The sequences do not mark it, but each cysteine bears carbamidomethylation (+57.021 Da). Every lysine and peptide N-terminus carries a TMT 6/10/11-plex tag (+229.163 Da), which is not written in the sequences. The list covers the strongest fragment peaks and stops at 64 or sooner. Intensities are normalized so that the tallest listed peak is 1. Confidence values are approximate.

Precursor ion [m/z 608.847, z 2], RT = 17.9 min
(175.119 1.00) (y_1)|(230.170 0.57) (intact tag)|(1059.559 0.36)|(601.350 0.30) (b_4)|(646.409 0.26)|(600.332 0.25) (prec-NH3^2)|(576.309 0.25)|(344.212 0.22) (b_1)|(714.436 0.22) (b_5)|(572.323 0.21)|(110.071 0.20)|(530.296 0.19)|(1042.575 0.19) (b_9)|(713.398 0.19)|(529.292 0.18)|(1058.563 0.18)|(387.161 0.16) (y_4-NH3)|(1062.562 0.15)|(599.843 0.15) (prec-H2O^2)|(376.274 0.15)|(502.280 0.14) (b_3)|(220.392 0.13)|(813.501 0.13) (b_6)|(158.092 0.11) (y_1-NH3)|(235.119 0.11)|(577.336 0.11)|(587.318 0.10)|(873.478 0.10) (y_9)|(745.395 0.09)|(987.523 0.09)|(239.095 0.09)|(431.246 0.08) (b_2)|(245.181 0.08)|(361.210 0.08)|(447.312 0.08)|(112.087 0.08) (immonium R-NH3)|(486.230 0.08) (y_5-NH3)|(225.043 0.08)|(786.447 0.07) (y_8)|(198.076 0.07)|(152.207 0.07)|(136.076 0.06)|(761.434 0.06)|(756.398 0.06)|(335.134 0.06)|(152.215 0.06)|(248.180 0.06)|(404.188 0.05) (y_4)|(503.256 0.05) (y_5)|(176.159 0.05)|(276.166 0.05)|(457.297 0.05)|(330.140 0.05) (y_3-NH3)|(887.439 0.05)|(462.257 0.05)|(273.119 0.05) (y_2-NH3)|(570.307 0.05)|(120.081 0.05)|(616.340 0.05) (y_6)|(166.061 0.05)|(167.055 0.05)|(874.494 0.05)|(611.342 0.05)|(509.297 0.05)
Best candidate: NSAVIVGGDR
How sure: almost certain
Mods: only the fixed ones
Elemental formula: C48[13C]4H90N15[15N]O17
Share of listed intensity explained: 48%
Bonds covered: 7 of 9
Protein match: Phosphotransacetylase family protein (DQK91_02045, A0A6P1ZLQ5)
Residues: 256-265
Organism: Oceanidesulfovibrio marinus
Measured neutral mass: 1215.679 Da
Order not shown by the fragments: G7-D9

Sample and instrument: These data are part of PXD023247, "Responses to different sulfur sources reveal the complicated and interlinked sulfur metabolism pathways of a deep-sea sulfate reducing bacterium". Taxonomy: Oceanidesulfovibrio marinus. The sample: run type: fraction series; strain: CS1; material: cells. The protease here was trypsin. Which instrument and fragmentation? Q Exactive Plus and HCD.